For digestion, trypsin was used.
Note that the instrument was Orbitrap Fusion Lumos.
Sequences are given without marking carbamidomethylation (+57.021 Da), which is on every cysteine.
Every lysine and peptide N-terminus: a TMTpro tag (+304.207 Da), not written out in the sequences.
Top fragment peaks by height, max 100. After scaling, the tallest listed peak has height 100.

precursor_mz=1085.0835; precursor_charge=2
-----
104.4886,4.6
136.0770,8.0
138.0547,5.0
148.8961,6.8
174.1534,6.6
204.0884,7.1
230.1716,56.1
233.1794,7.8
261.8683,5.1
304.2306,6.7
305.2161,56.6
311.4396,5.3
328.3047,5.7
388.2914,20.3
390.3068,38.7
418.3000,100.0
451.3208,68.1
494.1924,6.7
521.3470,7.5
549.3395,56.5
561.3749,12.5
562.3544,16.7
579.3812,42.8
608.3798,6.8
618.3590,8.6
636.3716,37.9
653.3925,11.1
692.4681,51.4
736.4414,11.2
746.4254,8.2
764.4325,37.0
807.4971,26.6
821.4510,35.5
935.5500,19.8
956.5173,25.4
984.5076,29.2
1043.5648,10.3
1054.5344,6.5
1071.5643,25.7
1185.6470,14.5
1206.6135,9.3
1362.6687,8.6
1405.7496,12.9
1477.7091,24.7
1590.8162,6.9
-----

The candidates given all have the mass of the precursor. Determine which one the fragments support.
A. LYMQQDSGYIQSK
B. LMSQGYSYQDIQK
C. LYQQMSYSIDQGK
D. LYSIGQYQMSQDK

Best fit: B
Counting the matched b and y ions gives 2 for A, 16 for B, 2 for C and 2 for D.

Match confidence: 99%
Ion assignments: y_1 = 451.32 | y_2 = 579.38 | y_3 = 692.47 | y_4 = 807.50 | y_5 = 935.55 | y_7 = 1185.65 | y_9 = 1405.75 | b_1 = 418.30 | b_2 = 549.34 | b_3 = 636.37 | b_4 = 764.43 | b_5 = 821.45 | b_6 = 984.51 | b_7 = 1071.56 | b_9 = 1362.67 | b_10 = 1477.71 | y_2-NH3 = 562.35 | b_3-H2O = 618.36 | b_4-H2O = 746.43 | b_7-NH3 = 1054.53 | a_1 = 390.31 | a_2 = 521.35 | a_3 = 608.38 | a_4 = 736.44 | a_6 = 956.52 | internal SYQD = 494.19 | immonium Y = 136.08 | whole tag = 305.22